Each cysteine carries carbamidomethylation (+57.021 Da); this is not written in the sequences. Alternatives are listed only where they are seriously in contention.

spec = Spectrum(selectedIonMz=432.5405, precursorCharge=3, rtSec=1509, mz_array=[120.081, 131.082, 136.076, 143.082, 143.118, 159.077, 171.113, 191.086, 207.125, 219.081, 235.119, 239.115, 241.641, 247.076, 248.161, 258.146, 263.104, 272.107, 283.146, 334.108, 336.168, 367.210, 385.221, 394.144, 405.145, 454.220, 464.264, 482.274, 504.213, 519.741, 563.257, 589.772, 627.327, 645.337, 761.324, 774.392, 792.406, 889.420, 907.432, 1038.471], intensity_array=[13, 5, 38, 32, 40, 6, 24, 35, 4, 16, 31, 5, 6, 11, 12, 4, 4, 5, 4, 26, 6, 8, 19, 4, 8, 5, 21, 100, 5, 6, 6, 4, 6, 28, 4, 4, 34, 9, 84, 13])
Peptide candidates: {"VASMDFYPHTK": "99%"}
Modified residues: none | Elemental formula: C59H86N14O17S | Precursor mass error: -1.5 ppm | Intensity explained: 94% | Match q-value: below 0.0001 | Observed mass: 1294.600 Da | Order not fixed by the main ion series: V1-A2, T10-K11
Explained peaks:
ion	m/z
Imm-F	120.081
int. AS-CO	131.082
Imm-Y	136.076
a2	143.118
int. AS	159.077
b2	171.113
int. SM-CO	191.086
int. PH-CO	207.125
int. SM	219.081
int. PH	235.119
int. HT	239.115
y4^2	241.641
int. MD	247.076
y2	248.161
b3	258.146
int. DF	263.104
int. SMD	334.108
int. PHT	336.168
y3-H2O	367.210
y3	385.221
int. MDF	394.144
int. ASMD	405.145
y7^2	454.220
y4-H2O	464.264
y4	482.274
b5	504.213
y8^2	519.741
y9^2	563.257
y10-H2O^2	589.772
y5-H2O	627.327
y5	645.337
y6-H2O	774.392
y6	792.406
y7-H2O	889.420
y7	907.432
y8	1038.471

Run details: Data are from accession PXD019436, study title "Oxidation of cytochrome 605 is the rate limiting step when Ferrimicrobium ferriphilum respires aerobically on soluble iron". Origin (species): Ferrimicrobium acidiphilum DSM 19497. Sample details: strain: DSM 19497; material: cells. Proteolysis was carried out with trypsin. Fragmentation was carried out by HCD, with Orbitrap Fusion as the instrument.